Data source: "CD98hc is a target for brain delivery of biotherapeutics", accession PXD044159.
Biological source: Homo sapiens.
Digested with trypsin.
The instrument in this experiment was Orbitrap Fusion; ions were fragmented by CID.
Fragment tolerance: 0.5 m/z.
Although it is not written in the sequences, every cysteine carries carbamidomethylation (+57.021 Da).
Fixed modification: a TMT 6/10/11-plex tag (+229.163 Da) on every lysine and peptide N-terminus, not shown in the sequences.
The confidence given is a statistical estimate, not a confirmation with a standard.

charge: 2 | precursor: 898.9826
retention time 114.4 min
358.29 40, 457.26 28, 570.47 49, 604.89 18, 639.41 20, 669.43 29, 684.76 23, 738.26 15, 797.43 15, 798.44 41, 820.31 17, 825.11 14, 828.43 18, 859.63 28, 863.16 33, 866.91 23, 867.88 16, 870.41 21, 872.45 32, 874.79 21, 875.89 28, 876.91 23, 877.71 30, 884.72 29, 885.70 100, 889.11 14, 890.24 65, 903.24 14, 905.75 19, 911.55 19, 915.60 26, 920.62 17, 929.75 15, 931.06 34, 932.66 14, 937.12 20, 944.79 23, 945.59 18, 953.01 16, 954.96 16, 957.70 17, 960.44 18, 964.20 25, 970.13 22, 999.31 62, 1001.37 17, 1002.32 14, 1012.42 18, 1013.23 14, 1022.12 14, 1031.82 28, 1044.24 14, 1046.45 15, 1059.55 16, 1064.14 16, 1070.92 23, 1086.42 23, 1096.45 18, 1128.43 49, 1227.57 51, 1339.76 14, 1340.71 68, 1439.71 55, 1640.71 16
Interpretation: QVLVENFSNFTNR
Reliability: 0.99
PTMs: only the fixed ones; Elemental formula: C77[13C]4H126N21[15N]O24; Theoretical neutral mass: 1795.9420 Da; Mass error: +4.8 ppm; Protein: Thromboxane-A synthase (TBXAS1, P24557); Species: Homo sapiens; Residues the ladder does not order: S8-R13
Explained peaks: b1 at 358.29; b2 at 457.26; b3 at 570.47; b4 at 669.43; y6 at 738.26; b5 at 798.44; y7 at 885.70; prec-H2O++ at 890.24; y8 at 999.31; b7 at 1059.55; y9 at 1128.43; y10 at 1227.57; y11 at 1340.71; y12 at 1439.71